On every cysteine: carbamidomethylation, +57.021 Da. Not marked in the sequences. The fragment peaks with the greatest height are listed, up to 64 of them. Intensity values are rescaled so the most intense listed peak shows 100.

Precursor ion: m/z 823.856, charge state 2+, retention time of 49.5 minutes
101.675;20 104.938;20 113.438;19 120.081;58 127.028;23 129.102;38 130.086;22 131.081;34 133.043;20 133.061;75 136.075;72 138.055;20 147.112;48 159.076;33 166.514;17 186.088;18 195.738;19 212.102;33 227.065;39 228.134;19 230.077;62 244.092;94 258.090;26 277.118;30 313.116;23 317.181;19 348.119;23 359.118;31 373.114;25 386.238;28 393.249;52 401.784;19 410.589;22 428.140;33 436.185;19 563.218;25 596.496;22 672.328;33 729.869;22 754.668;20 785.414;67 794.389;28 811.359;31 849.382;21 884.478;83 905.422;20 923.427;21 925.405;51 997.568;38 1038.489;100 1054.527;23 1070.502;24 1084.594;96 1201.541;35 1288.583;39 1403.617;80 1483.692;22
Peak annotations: y1 +K = 147.112, y3 +FV = 393.249, y6 +CEE = 811.359, y7 +N = 925.405, y8 +L = 1038.489, y9 +Y = 1201.541, y10 +S = 1288.583, y11 +D = 1403.617, b2 +DQ = 244.092, b3 +D = 359.118, y1-H2O = 129.102, y1-NH3 = 130.086, b2-NH3 = 227.065, b4-H2O = 428.140, F immonium = 120.081, C(cam) immonium = 133.043, Y immonium = 136.075
Potential peptides: {"DQDSYLNCEEFVK": "99%"}
Chemical formula: C70H103N17O27S | Theoretical neutral mass: 1645.6930 Da | Share of listed intensity explained: 41% | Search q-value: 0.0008 | From protein: Uncharacterized protein LOC116306956 (LOC116306956, A0A6P8J6W2) | Precursor neutral mass: 1645.697 Da | Residues whose order the peaks leave open: D1-Q2, C8-E10, F11-V12

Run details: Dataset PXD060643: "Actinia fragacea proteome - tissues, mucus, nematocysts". Species sampled: Actinia fragacea. Experimental condition: extract: SDT buffer protein extract, trypsin digest. Proteins were cut into peptides with trypsin. The measurements were made on Q Exactive HF.